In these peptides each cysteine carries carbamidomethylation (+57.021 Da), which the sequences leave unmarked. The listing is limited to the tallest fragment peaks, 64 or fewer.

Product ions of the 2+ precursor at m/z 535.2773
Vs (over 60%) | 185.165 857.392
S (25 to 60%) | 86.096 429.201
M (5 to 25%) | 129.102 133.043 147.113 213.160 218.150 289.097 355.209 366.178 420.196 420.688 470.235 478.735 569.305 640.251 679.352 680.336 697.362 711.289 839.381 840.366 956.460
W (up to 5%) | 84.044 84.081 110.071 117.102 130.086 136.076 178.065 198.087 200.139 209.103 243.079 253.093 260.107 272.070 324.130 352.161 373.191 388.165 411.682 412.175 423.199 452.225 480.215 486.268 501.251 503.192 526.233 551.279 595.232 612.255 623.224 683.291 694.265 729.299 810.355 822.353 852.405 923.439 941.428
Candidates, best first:
1) LVCQVDHAK [99%]
Monoisotopic mass: 1068.5386 Da
Precursor mass error: +1.3 ppm
Bonds covered: 8 of 8
From protein: Microtubule associated protein SPM2 (SPM2, S8GR18)
Position in protein: 345-353
Taxon: Toxoplasma gondii
Peak identities:
- imm Q-NH3, 84.044
- imm K-NH3, 84.081
- imm L/I, 86.096
- imm H, 110.071
- y1-H2O+, 129.102
- y1-NH3+, 130.086
- imm C(cam), 133.043
- y1+, 147.113
- a2+, 185.165
- y2-H2O+, 200.139
- internal-HA, 209.103
- b2+, 213.160
- y2+, 218.150
- internal-DH, 253.093
- internal-VC, 260.107
- internal-CQ, 289.097
- internal-DHA, 324.130
- internal-VDH, 352.161
- y3+, 355.209
- b3+, 373.191
- internal-VCQ, 388.165
- y7-H2O++, 420.196
- y7-NH3++, 420.688
- internal-VDHA, 423.199
- y7++, 429.201
- y4-H2O+, 452.225
- y4+, 470.235
- y8++, 478.735
- b4+, 501.251
- internal-CQVD, 503.192
- y5+, 569.305
- y6-H2O+, 679.352
- y6-NH3+, 680.336
- y6+, 697.362
- y7-H2O+, 839.381
- y7-NH3+, 840.366
- b7+, 852.405
- y7+, 857.392
- b8+, 923.439
- y8+, 956.460

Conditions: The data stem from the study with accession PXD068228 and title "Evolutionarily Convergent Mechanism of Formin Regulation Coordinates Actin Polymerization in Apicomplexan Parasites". Sample origin: Toxoplasma gondii ME49. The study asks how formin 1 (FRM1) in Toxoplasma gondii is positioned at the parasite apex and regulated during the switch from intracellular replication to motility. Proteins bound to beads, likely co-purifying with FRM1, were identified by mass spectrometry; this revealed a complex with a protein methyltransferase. Sample conditions: strain: ME49; extract: in-gel tryptic digest. Proteins were subjected to digestion with trypsin. Analysis was carried out on Orbitrap Eclipse.